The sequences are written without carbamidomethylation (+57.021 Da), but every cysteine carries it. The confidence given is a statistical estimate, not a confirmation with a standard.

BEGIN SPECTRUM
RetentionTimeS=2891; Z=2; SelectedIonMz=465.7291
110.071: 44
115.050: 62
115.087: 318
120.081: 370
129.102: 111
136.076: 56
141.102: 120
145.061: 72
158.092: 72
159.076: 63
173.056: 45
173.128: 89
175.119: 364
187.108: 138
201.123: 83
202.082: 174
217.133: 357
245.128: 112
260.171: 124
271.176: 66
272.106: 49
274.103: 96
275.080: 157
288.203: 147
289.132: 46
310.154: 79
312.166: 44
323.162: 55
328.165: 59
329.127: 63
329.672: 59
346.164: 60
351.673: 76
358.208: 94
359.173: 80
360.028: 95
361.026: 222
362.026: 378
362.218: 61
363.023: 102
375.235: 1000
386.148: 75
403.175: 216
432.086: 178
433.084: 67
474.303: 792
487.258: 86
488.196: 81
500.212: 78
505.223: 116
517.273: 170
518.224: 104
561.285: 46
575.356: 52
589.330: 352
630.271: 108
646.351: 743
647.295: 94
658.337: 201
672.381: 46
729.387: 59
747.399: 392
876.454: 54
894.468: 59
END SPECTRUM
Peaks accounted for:
* 561.285 = y4+
* 658.337 = y5+
* 329.672 = y5++
* 145.061 = b2+
* 202.082 = b3+
* 129.102 = y1-H2O+
Matches:
* SGGAPPWMK 90%
Modifications: none
Elemental formula: C42H63N11O11S
Calculated monoisotopic mass: 929.4429 Da
Mass error: +0.8 ppm
Share of listed intensity explained: 7%
Bonds covered: 4 of 8
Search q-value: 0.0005
From protein: Pentatricopeptide repeat (A0A0F7SPS2)
Order not fixed by the main ion series: S1-G2, P6-K9

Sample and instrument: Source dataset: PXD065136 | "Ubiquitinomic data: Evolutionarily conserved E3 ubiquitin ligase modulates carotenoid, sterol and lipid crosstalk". Sampled organism(s): Phaffia rhodozyma. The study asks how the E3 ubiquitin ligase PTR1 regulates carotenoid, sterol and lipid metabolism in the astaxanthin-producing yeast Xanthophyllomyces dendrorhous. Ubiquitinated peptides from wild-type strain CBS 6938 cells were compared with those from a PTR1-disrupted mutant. Conditions of this sample: strain: CBS 6938; material: cells; time: 12 h culture; extract: K-ε-GG ubiquitin remnant peptide enrichment. The proteins had been digested by trypsin. These are HCD spectra acquired on Q Exactive HF-X.